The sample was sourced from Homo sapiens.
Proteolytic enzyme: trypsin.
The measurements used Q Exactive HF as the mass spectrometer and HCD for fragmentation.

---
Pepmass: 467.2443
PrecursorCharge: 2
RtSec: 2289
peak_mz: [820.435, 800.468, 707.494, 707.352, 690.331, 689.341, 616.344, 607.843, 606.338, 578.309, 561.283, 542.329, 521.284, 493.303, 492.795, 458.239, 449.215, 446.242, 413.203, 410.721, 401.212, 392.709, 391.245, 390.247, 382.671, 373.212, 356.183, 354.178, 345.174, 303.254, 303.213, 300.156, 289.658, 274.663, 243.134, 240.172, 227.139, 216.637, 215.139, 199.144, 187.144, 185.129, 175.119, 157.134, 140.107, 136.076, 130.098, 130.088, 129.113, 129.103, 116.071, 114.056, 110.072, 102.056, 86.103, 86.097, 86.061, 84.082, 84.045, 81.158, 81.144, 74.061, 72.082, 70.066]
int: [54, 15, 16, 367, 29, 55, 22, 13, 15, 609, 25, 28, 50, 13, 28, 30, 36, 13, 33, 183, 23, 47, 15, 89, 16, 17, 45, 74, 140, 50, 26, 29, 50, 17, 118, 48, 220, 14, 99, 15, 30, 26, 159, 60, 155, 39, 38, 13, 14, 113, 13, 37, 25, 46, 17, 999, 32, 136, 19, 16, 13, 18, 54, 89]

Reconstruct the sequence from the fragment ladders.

Taking the precursor at m/z 467.2443 with its charge of 2+, we get a neutral mass of 932.474 Da.

From the C-terminus, the y series, with water plus one proton (19.018) as its origin:
y1 175.119: +156.101 = R
y2 303.213: +128.094 = K
y3 390.247: +87.034 = S
y4 521.284: +131.037 = M
y5 578.309: +57.025 = G
y6 707.352: +129.043 = E
y7 820.435: +113.083 = L/I
Subtracting the last y ion from MH+: 113.05 = A with the terminal +42.01

The b-ion series, read from the N-terminus, with a start of 1.007 (one proton):
b1 114.056: +113.049 = A with the terminal +42.01
b2 227.139: +113.083 = L/I
b3 356.183: +129.044 = E
b4 413.203: +57.020 = G

The matching sequence is (+42.01)-ALEGMSKR, which has a calculated mass of 932.475 Da. Telling L from I takes more than these masses.

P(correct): 0.99
Annotated peaks: y1+ +R 175.119 | y2+ +K 303.213 | y3+ +S 390.247 | y4+ +M 521.284 | y5+ +G 578.309 | y5++ 289.658 | y6+ +E 707.352 | y6++ 354.178 | y7+ +L 820.435 | y7++ 410.721 | b1+ +(+42.01)-A 114.056 | b2+ +L 227.139 | b3+ +E 356.183 | b4+ +G 413.203 | y5-NH3+ 561.283 | y6-H2O+ 689.341 | y6-NH3+ 690.331 | y6-H2O++ 345.174 | a1+ 86.061 | a2+ 199.144 | precursor-H2O++ 458.239 | int LE-CO 215.139 | int LE 243.134 | int LEG 300.156 | imm. E-H2O 84.045 | imm. K-NH3 84.082 | imm. L/I 86.097 | imm. E 102.056 | imm. R 129.113